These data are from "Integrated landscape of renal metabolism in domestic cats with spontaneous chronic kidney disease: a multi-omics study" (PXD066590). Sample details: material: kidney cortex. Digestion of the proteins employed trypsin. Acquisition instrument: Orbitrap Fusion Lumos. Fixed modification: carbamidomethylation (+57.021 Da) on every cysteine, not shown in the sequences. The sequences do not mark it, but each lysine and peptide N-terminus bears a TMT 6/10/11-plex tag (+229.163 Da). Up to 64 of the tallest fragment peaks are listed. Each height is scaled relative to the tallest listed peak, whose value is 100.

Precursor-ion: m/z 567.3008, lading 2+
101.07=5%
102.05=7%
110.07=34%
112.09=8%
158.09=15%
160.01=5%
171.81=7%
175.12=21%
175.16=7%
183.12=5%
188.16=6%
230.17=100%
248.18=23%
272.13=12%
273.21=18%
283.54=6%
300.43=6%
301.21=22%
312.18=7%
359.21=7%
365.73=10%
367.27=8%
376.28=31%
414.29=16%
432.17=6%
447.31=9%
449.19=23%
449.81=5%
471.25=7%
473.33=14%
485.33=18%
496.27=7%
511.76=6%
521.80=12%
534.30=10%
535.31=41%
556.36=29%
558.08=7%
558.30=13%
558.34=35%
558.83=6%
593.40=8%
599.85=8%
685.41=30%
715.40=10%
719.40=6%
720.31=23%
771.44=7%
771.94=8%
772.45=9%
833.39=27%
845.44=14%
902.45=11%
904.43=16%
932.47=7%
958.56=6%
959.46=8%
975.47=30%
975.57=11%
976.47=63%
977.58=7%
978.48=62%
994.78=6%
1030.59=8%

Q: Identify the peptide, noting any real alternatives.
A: ALAAECGGR
Posterior probability: 99%

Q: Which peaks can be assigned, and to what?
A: y1 +R = 175.12; y4 +CGG = 449.19; y7 +AAE = 720.31; y8 +L = 833.39; b1 +A = 301.21; b2 +L = 414.29; b3 +A = 485.33; b4 +A = 556.36; b5 +E = 685.41; b6 +C = 845.44; b7 +G = 902.45; y1-NH3 = 158.09; y3-NH3 = 272.13; y4-NH3 = 432.17; a1 = 273.21; prec-H2O++ = 558.30; imm(E) = 102.05; imm(R-NH3) = 112.09; tag ion = 230.17

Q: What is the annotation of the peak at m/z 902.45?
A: The peak at m/z 902.45 is assigned to b7, which represents the first 7 residues (ALAAECG), charge 1+.

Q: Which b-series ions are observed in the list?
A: b1, b2, b3, b4, b5, b6 and b7.

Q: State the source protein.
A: AIG1-type G domain-containing protein (LOC101094088, A0ABI8AA77), residues 238 to 246.